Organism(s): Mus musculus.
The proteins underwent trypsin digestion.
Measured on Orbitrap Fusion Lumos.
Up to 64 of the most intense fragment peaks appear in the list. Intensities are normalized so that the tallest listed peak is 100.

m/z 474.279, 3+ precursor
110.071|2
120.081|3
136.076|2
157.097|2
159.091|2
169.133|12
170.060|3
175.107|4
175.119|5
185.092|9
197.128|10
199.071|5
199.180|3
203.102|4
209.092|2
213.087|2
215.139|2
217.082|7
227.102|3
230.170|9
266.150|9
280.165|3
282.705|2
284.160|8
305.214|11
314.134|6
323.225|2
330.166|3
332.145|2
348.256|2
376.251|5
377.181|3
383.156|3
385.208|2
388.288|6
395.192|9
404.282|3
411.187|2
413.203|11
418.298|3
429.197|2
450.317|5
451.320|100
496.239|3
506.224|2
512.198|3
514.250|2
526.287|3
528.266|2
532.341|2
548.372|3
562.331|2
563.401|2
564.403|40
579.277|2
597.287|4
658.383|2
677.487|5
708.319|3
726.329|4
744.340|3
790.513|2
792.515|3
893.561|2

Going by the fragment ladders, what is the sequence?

The precursor ion (m/z 474.279, charge 3+) has a neutral mass of 1419.815 Da.

The y ions, taken from the C-terminus, build up from water plus a proton (19.018):
y1 451.320: +432.302 = K(+304.21)
y2 564.403: +113.083 = L/I
y3 677.487: +113.084 = L/I
y5 893.561: +216.074 = maybe D + T, or E + S; order not shown
MH+ exceeds the last y ion by 527.26, corresponding to an unread stretch

b ladder, starting at 1.007 for a proton, read from the N-terminus:
b2 203.102: +202.095 = maybe A + M, or T + T; order not shown
b3 332.145: +129.043 = E
b4 429.197: +97.052 = P
b5 528.266: +99.069 = V
b7 744.340: +216.074 = maybe D + T, or E + S; order not shown
End of the b ladder to MH+ - H2O: 658.47 = an unread stretch

So far the sequence reads {202.095}EPV{216.074}LLK(tmtpro), with masses in place of the unread parts. Any L could be I.

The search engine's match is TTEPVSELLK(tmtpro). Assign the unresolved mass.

The gap of 202.095 is TT, calculated 202.095.
The gap of 216.074 is SE, calculated 216.075.
Whole peptide: calculated 1419.815 Da, measured 1419.815.

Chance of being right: 99%
Assigned peaks: 451.320 is y1 | 564.403 is y2 | 282.705 is y2(2+) | 677.487 is y3 | 893.561 is y5 | 203.102 is b2 | 332.145 is b3 | 429.197 is b4 | 528.266 is b5 | 744.340 is b7 | 185.092 is b2-18 | 314.134 is b3-18 | 411.187 is b4-18 | 597.287 is b6-18 | 726.329 is b7-18 | 175.107 is a2 | 169.133 is internal-PV-28 | 197.128 is internal-PV | 199.071 is internal-SE-18 | 209.092 is internal-EP-18 | 217.082 is internal-SE | 227.102 is internal-EP | 266.150 is internal-PVS-18 | 284.160 is internal-PVS | 330.166 is internal-SEL | 413.203 is internal-EPVS | 526.287 is internal-PVSEL | 305.214 is tag ion